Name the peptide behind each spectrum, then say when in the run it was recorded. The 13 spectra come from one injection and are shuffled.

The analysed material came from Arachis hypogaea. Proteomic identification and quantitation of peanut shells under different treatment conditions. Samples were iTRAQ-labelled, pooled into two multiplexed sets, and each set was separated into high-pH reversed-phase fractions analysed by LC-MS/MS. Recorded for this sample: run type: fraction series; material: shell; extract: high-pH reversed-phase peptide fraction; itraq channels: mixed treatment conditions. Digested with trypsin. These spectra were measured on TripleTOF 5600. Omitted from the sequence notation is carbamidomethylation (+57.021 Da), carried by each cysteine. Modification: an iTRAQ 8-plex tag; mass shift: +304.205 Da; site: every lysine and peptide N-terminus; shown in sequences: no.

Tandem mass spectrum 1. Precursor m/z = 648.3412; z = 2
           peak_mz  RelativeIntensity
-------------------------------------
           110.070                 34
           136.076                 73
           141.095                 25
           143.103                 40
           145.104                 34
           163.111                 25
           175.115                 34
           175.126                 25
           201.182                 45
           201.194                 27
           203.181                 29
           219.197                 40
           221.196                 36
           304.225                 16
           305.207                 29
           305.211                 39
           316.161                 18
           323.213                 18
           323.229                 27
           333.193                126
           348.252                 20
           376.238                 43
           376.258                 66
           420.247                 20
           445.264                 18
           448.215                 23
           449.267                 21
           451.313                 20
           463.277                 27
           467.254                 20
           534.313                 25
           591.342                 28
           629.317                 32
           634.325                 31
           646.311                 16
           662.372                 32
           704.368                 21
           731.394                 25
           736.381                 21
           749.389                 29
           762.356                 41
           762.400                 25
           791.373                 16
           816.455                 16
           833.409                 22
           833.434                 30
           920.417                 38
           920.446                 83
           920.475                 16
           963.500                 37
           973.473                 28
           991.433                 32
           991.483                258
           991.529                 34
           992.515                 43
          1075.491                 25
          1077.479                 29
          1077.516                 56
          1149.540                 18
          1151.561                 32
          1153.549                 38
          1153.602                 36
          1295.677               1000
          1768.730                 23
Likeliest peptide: ASAGASVDSAR - confident, 99%
Marked peaks: 305.211 cleaved tag, 316.161 y3-NH3, 333.193 y3, 348.252 a1, 445.264 b2-H2O, 448.215 y4, 463.277 b2, 534.313 b3, 591.342 b4, 634.325 y6, 662.372 b5, 731.394 b6-H2O, 833.409 y9, 920.446 y10, 963.500 b8, 1295.677 p
RT (min): 4.7

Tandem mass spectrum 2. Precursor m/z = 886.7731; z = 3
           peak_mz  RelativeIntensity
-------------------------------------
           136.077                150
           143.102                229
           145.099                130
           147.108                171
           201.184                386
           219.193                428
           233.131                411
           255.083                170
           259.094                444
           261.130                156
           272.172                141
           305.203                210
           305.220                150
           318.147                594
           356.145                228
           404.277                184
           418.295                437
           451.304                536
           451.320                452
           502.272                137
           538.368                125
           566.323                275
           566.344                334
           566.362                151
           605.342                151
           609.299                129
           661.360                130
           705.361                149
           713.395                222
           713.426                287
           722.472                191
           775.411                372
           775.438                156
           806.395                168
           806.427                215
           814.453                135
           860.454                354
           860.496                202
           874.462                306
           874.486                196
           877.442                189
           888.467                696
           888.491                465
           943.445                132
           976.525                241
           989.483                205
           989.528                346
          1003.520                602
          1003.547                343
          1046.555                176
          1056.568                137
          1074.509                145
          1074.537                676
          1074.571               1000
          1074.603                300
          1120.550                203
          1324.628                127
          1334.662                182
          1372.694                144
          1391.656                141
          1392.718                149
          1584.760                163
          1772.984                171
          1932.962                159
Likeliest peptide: INENVEAPYGFMEFFDK - confident, 99%
Marked peaks: 136.077 immonium Y, 318.147 int PYG, 418.295 b1, 451.320 y1, 566.344 y2, 713.426 y3, 775.438 b4, 860.496 y4, 874.486 b5, 989.528 y5, 1003.547 b6, 1056.568 b7-H2O, 1074.571 b7, 1120.550 y6, 1584.760 y10
RT (min): 53.8

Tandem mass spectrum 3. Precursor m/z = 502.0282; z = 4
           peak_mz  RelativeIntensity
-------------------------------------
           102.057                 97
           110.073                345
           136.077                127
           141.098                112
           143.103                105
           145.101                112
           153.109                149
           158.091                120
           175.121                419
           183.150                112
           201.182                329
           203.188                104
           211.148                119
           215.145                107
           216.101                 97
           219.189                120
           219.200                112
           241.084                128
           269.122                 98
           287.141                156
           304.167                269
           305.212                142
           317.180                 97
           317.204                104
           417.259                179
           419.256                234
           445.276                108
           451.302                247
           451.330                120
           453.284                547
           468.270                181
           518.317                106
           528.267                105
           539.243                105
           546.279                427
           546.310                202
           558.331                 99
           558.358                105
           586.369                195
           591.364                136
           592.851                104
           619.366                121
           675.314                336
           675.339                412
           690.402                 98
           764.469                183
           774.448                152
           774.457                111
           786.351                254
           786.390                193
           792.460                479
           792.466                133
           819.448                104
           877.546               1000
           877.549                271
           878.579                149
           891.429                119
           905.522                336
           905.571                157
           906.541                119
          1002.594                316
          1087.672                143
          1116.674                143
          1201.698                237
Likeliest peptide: FRPSIPLSQEELER - confident, 99%
Marked peaks: 102.057 immonium E, 158.091 y1-NH3, 175.121 y1, 287.141 y2-NH3, 304.167 y2, 453.284 b5^2+, 528.267 y4-H2O, 546.279 y4, 558.358 b7^2+, 591.364 b2-NH3, 592.851 b8-H2O^2+, 675.339 y5, 774.457 b4-H2O, 786.351 y6-NH3, 792.466 b4, 905.571 b5, 1002.594 b6
RT (min): 21.8

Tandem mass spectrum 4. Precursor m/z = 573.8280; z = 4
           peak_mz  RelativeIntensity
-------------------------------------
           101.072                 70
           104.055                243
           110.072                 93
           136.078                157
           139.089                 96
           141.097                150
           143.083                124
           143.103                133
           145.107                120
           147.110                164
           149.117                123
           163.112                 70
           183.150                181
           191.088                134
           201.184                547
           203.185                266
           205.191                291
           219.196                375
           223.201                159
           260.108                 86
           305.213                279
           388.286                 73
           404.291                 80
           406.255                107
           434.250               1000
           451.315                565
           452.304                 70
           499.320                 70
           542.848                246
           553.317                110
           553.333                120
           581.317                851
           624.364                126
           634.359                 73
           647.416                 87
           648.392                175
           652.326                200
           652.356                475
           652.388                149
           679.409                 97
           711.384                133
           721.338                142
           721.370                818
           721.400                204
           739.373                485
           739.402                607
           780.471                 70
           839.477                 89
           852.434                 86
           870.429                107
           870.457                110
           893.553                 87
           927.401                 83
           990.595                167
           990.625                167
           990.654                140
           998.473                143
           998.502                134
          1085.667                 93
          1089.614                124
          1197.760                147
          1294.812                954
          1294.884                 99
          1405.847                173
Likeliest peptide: EFASMQPLSNKK - confident, 99%
Marked peaks: 104.055 immonium M, 305.213 cleaved tag, 406.255 a1, 434.250 b1, 451.315 y1, 542.848 y4^2+, 553.333 a2, 581.317 b2, 624.364 a3, 634.359 b3-H2O, 652.356 b3, 721.370 b4-H2O, 739.402 b4, 852.434 b5-H2O, 870.429 b5, 998.502 b6, 1197.760 y5, 1294.812 y6, 1405.847 y7-NH3
RT (min): 15.6

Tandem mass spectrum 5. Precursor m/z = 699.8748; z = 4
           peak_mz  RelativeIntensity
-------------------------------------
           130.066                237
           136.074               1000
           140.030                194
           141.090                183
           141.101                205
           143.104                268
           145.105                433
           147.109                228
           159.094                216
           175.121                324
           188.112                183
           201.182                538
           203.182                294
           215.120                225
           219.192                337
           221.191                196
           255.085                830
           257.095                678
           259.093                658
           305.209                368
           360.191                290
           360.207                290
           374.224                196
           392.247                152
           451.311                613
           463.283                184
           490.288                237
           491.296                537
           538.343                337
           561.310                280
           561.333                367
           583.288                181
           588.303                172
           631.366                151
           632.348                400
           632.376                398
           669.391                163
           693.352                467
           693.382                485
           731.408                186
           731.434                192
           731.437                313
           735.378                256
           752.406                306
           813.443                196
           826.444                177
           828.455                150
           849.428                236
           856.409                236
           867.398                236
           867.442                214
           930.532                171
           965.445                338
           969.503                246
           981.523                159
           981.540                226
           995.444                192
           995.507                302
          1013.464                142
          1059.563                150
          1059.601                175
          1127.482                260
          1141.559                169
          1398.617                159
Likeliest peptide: NAAAVQAELLGIGESSPAGSMSK - confident, 99%
Marked peaks: 451.311 y1, 490.288 b2, 538.343 y2, 561.333 b3, 632.376 b4, 669.391 y3, 731.437 b5, 813.443 y5, 867.442 y6-NH3, 930.532 b7, 969.503 y17^2+, 981.540 y7, 1059.563 b8
RT (min): 36.5

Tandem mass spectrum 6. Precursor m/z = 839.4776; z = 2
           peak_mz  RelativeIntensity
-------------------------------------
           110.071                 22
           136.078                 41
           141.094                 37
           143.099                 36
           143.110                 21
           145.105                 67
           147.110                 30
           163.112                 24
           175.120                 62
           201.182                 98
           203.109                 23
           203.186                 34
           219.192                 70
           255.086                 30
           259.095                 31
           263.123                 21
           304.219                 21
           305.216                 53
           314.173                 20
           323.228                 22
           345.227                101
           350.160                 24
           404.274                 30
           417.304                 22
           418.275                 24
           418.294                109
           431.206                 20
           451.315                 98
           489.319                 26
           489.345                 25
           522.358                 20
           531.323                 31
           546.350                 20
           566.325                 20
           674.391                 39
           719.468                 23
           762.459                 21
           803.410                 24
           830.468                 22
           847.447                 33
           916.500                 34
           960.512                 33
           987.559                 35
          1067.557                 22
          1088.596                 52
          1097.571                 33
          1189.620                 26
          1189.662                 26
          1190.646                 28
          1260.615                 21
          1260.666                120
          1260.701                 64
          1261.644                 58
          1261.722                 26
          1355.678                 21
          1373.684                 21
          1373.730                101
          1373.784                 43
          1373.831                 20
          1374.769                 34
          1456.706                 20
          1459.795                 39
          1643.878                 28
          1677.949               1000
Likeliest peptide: IATTALEITDVAR - confident, 99%
Marked peaks: 175.120 y1, 345.227 y3, 418.294 b1, 674.391 y6, 762.459 b5, 803.410 y7, 830.468 p-H2O^2+, 916.500 y8, 987.559 y9, 1088.596 y10, 1189.662 y11, 1260.666 y12
RT (min): 35.8

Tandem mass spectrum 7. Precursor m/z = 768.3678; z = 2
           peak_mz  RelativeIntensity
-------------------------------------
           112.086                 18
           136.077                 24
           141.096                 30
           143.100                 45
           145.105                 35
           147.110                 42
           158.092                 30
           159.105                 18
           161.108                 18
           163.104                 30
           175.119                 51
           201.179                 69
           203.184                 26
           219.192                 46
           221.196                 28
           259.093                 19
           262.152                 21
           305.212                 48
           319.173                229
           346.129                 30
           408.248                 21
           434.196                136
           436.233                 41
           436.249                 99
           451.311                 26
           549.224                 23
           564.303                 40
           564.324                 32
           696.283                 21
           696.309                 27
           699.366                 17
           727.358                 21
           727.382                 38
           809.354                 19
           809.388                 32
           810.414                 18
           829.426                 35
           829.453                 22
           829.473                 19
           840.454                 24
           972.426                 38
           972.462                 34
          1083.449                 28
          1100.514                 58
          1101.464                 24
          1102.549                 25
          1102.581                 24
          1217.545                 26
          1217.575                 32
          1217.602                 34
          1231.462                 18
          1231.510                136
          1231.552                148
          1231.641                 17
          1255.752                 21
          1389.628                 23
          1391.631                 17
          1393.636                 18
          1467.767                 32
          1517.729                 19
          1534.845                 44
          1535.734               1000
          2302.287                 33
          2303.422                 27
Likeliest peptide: MQYLFDDSGR - confident, 99%
Marked peaks: 112.086 immonium R-NH3, 136.077 immonium Y, 158.092 y1-NH3, 175.119 y1, 305.212 cleaved tag, 319.173 y3, 434.196 y4, 436.249 b1, 549.224 y5, 564.303 b2, 696.283 y6, 699.366 a3, 727.382 b3, 809.388 y7, 840.454 b4, 972.426 y8, 1083.449 y9-NH3, 1100.514 y9, 1102.549 b6, 1217.575 b7, 1535.734 p
RT (min): 31.0

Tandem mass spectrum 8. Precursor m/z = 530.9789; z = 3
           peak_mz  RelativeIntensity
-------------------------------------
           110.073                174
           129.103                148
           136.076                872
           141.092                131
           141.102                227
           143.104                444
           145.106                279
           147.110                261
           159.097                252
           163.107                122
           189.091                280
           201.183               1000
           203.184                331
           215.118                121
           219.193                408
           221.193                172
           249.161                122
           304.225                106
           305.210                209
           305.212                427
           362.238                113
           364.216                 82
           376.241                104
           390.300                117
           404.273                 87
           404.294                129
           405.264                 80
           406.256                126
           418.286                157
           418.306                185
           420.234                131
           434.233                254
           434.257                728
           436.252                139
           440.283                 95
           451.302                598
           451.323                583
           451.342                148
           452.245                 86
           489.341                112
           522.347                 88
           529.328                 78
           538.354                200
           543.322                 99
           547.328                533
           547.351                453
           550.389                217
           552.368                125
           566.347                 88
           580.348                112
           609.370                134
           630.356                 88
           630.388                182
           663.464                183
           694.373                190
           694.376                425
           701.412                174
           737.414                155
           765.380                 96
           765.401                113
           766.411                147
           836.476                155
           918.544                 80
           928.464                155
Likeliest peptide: ELM[Oxidation]AYLVK - confident, 99%
Marked peaks: 136.076 immonium Y, 305.212 cleaved tag, 405.264 y4-NH3^2+, 406.256 a1, 434.257 b1, 451.323 y1, 529.328 b2-H2O, 550.389 y2, 663.464 y3, 694.376 b3, 701.412 b4-CH4SO, 737.414 a4, 765.401 b4, 928.464 b5
RT (min): 23.3

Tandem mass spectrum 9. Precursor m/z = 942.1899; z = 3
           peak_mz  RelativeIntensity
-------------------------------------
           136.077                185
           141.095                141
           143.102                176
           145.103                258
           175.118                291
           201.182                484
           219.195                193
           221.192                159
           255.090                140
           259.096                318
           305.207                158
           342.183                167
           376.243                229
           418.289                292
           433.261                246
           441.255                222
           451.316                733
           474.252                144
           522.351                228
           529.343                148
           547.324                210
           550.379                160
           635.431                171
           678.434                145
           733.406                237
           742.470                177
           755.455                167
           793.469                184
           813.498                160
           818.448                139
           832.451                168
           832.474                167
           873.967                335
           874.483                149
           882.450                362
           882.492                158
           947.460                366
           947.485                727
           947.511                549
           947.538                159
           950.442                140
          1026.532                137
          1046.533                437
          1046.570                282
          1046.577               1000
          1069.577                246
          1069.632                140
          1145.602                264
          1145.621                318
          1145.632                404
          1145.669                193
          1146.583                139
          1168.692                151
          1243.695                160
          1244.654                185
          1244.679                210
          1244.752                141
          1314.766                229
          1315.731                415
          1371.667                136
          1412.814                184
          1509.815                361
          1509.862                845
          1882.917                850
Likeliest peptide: LEADVDVVVAPPFVYIDQVK - confident, 99%
Marked peaks: 136.077 immonium Y, 342.183 int PPF, 418.289 b1, 451.316 y1, 550.379 y2, 678.434 y3, 733.406 b4, 793.469 y4, 832.474 b5, 947.511 b6, 1046.570 b7, 1069.632 y6, 1145.632 b8, 1168.692 y7, 1315.731 b10, 1412.814 b11, 1509.862 b12
RT (min): 57.1

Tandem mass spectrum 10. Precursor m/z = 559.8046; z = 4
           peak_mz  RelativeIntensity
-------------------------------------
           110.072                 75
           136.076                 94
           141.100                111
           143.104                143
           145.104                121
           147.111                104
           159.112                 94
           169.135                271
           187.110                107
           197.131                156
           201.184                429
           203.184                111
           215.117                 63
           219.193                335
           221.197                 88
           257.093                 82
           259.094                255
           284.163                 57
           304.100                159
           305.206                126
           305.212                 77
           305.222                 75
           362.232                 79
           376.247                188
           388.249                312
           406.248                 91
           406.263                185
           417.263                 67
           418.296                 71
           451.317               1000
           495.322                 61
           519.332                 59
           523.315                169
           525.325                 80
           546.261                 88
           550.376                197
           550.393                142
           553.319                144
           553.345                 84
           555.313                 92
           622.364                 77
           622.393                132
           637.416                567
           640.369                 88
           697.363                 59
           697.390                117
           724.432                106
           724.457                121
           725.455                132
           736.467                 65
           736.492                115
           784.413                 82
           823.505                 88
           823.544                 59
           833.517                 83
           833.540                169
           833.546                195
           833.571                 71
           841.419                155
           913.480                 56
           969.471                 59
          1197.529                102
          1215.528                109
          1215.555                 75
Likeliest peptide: TFSGSGAGMDVVVSSVK - confident, 99%
Marked peaks: 305.212 cleaved tag, 406.263 b1, 451.317 y1, 525.325 a2, 550.393 y2, 553.319 b2, 555.313 p-H2O^4+, 637.416 y3, 640.369 b3, 697.390 b4, 724.457 y4, 784.413 b5, 823.505 y5, 841.419 b6, 1197.529 b10-H2O, 1215.555 b10
RT (min): 25.5

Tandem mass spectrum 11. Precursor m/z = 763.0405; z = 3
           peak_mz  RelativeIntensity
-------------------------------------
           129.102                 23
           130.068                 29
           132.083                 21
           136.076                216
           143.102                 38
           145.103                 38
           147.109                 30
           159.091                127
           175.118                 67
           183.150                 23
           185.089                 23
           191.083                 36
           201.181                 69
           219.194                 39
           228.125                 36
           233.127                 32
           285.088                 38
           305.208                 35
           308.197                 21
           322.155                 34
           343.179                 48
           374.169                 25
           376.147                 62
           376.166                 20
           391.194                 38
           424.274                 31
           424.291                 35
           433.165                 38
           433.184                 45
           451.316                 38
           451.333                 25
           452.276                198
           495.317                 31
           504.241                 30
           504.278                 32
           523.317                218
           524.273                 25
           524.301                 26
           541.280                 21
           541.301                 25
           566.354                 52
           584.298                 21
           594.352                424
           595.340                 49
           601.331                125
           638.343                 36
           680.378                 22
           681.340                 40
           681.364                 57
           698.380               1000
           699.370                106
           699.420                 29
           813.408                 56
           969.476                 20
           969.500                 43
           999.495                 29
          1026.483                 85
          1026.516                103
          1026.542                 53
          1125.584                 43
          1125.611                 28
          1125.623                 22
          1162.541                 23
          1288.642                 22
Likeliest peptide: FAAPYDGVYWDPPLSER - confident, 99%
Marked peaks: 136.076 immonium Y, 159.091 immonium W, 175.118 y1, 308.197 int PPL, 374.169 y3-NH3, 376.147 int PYD, 391.194 y3, 424.291 a1, 452.276 b1, 495.317 a2, 504.278 y4, 523.317 b2, 524.273 int PPLSE, 566.354 a3, 584.298 y5-NH3, 594.352 b3, 601.331 y5, 680.378 y6-H2O, 681.364 y6-NH3, 698.380 y6, 813.408 y7, 969.500 b6, 999.495 y8, 1026.516 b7, 1125.584 b8, 1162.541 y9, 1288.642 b9
RT (min): 41.1

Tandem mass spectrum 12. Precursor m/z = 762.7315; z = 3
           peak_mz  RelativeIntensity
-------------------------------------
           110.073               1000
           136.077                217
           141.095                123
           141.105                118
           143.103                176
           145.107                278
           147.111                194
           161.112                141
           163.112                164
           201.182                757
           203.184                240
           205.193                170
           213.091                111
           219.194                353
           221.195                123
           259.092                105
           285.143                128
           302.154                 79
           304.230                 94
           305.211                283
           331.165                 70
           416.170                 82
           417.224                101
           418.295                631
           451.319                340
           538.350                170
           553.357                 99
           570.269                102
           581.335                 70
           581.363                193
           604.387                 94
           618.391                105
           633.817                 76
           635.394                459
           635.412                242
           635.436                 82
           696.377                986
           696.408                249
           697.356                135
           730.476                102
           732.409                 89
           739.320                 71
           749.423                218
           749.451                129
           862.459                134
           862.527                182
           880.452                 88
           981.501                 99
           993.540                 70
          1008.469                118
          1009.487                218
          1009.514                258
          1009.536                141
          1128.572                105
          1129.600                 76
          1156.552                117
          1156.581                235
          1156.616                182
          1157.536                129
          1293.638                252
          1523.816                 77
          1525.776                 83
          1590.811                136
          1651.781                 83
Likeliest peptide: LYDPSEFHMINPSK - confident, 99%
Marked peaks: 110.073 immonium H, 136.077 immonium Y, 305.211 cleaved tag, 418.295 b1, 451.319 y1, 538.350 y2, 553.357 a2, 581.363 b2, 635.412 y3, 696.377 b3, 732.409 y4-NH3, 749.451 y4, 862.459 b5-H2O, 862.527 y5, 1009.514 b6, 1156.581 b7, 1293.638 b8, 1590.811 y11, 1651.781 b11
RT (min): 28.0

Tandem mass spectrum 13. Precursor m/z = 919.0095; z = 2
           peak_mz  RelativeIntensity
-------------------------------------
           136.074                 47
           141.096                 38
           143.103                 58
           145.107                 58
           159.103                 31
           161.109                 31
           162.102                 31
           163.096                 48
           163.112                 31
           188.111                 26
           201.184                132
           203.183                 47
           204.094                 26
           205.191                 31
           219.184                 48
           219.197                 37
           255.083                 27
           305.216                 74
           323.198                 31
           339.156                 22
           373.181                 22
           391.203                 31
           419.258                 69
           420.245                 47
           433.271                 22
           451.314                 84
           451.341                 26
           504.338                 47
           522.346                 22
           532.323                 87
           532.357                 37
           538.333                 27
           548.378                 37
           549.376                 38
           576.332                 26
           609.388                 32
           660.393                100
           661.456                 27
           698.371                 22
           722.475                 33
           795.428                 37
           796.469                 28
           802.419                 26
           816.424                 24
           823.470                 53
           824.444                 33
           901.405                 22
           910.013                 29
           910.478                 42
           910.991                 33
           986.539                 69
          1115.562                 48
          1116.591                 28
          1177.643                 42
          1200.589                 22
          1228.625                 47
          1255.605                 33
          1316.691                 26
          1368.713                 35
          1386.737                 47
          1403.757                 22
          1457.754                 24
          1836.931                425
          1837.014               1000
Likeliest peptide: NLQYYEISAK - confident, 99%
Marked peaks: 136.074 immonium Y, 305.216 cleaved tag, 419.258 b1, 451.314 y1, 504.338 a2, 522.346 y2, 609.388 y3, 660.393 b3, 722.475 y4, 823.470 b4, 910.013 p-H2O^2+, 986.539 b5, 1115.562 b6, 1177.643 y7, 1368.713 b9-H2O, 1386.737 b9
RT (min): 18.7